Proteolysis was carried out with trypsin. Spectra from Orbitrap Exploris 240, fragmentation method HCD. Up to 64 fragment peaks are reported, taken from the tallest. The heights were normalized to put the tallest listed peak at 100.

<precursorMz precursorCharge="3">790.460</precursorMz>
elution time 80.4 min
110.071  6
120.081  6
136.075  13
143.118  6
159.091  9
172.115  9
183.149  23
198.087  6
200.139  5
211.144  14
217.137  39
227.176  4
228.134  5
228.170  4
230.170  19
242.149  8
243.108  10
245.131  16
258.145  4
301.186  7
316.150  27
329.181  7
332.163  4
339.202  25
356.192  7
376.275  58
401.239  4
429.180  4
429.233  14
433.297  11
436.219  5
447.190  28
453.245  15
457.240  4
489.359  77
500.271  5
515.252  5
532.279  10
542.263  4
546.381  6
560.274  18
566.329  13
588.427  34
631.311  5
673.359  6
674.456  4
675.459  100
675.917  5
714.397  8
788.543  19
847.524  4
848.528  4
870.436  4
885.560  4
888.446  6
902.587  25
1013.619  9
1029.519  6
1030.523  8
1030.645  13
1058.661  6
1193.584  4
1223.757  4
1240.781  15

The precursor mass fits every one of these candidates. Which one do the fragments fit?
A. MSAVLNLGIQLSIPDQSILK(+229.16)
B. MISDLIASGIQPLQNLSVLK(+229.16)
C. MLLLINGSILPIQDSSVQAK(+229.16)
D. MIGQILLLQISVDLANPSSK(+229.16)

Option B: MISDLIASGIQPLQNLSVLK(+229.16).

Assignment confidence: 0.99
Identified fragments: 183.149 -> int. PL-CO | 200.139 -> int. NL-CO | 211.144 -> int. PL | 217.137 -> a2 | 227.176 -> int. LI | 228.134 -> int. NL | 230.170 -> cleaved tag | 242.149 -> int. IQ | 243.108 -> int. QN | 245.131 -> b2 | 258.145 -> int. SGI | 316.150 -> int. ISD | 329.181 -> int. IASG | 332.163 -> b3 | 339.202 -> int. IQP | 356.192 -> int. LQN | 376.275 -> y1 | 429.180 -> b4-H2O | 429.233 -> int. ISDL | 447.190 -> b4 | 453.245 -> int. PLQN | 489.359 -> y2 | 532.279 -> a5 | 542.263 -> b5-H2O | 560.274 -> b5 | 566.329 -> int. PLQNL | 588.427 -> y3 | 673.359 -> b6 | 675.459 -> y4 | 675.917 -> y10-H2O++ | 788.543 -> y5 | 870.436 -> b9-H2O | 885.560 -> y6-NH3 | 888.446 -> b9 | 902.587 -> y6 | 1013.619 -> y7-NH3 | 1030.645 -> y7 | 1223.757 -> y9-NH3 | 1240.781 -> y9